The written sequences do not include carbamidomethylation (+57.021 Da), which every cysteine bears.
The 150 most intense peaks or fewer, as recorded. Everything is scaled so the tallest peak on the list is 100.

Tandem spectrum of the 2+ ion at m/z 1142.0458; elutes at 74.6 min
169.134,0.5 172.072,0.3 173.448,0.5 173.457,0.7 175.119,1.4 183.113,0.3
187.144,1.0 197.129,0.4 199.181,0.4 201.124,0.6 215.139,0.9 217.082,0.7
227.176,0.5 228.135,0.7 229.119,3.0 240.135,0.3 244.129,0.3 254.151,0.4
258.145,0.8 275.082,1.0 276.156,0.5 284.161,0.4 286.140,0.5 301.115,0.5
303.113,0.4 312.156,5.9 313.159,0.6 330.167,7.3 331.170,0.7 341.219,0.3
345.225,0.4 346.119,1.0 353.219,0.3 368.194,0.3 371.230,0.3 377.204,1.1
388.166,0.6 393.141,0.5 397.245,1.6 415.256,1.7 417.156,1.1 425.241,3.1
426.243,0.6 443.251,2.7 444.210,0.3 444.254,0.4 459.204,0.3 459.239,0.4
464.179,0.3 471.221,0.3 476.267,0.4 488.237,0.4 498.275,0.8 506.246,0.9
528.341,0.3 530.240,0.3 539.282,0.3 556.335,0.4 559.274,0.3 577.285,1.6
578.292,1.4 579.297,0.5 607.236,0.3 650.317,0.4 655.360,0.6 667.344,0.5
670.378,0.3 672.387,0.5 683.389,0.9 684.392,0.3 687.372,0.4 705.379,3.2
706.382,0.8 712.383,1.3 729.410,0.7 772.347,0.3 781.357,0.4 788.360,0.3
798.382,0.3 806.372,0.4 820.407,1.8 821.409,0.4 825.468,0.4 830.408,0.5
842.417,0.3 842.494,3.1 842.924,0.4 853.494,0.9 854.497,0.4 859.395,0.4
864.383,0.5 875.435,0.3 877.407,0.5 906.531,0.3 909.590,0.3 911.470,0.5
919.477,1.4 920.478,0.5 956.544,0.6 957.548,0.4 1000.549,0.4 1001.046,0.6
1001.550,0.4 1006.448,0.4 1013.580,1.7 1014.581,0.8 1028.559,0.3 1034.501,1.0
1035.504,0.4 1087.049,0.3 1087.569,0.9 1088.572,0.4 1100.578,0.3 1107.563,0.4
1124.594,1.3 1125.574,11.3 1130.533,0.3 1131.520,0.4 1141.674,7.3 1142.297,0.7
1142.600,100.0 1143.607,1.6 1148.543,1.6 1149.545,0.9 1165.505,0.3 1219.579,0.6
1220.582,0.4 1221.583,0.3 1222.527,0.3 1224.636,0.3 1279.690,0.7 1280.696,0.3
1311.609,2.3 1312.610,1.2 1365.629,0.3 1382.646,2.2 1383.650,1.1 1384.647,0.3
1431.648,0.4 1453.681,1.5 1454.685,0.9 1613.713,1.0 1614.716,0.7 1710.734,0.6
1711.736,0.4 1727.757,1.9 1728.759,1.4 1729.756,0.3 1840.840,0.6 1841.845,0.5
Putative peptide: IDTIINCAAYNDVDKAETEK (0.99)
Modifications: only the fixed ones
Formula: C96H155N25O37S
Monoisotopic mass: 2282.0736 Da
Cleavages seen: 17 of 19
Source protein: dTDP-4-dehydrorhamnose reductase (rfbD, D5RFH7)
Protein positions: 55-74
Observed mass: 2282.077 Da
Assignments:
187.14 int(TI-CO)
197.13 int(TI-H2O)
199.18 int(II-CO)
201.12 a2
215.14 int(TI)
217.08 int(DT)
227.18 int(II)
228.14 int(IN)
229.12 b2
244.13 int(DK)
258.15 y2-H2O
275.08 int(NC)
276.16 y2
303.11 int(CAA)
312.16 b3-H2O
313.16 b3-H2O 13C
330.17 b3
331.17 b3 13C
341.22 int(IIN)
346.12 int(NCA)
377.20 y3
388.17 int(INC)
393.14 int(YND)
415.26 a4
417.16 int(NCAA)
425.24 b4-H2O
426.24 b4-H2O 13C
443.25 b4
444.21 int(DKAE)
444.25 b4 13C
459.20 int(INCA)
464.18 int(AYND)
488.24 y4-H2O
506.25 y4
528.34 a5
556.34 b5
559.27 y5-H2O
577.29 y5
670.38 b6
687.37 y6-H2O
705.38 y6
706.38 y6 13C
820.41 y7
821.41 y7 13C
830.41 b7
864.38 y15^2
919.48 y8
920.48 y8 13C
1034.50 y9
1035.50 y9 13C
1130.53 y10-H2O
1131.52 y10-NH3
1148.54 y10
1149.55 y10 13C
1311.61 y11
1312.61 y11 13C
1365.63 y12-NH3
1382.65 y12
1383.65 y12 13C
1384.65 y12 13C2
1453.68 y13
1454.69 y13 13C
1613.71 y14
1614.72 y14 13C
1710.73 y15-NH3
1711.74 y15-NH3 13C
1727.76 y15
1728.76 y15 13C
1729.76 y15 13C2
1840.84 y16
1841.85 y16 13C

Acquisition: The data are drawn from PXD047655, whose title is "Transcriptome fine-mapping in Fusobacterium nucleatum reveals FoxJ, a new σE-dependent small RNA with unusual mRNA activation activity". The sample was obtained from Fusobacterium nucleatum subsp. nucleatum ATCC 23726. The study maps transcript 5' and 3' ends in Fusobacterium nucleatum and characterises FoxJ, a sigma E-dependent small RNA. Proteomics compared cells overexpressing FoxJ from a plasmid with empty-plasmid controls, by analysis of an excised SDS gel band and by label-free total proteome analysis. Sample details: strain: ATCC 23726; material: cells; genome: NZ_CP028109.1. Peptides were produced with trypsin as the protease. Run on Orbitrap Fusion, fragmented with HCD.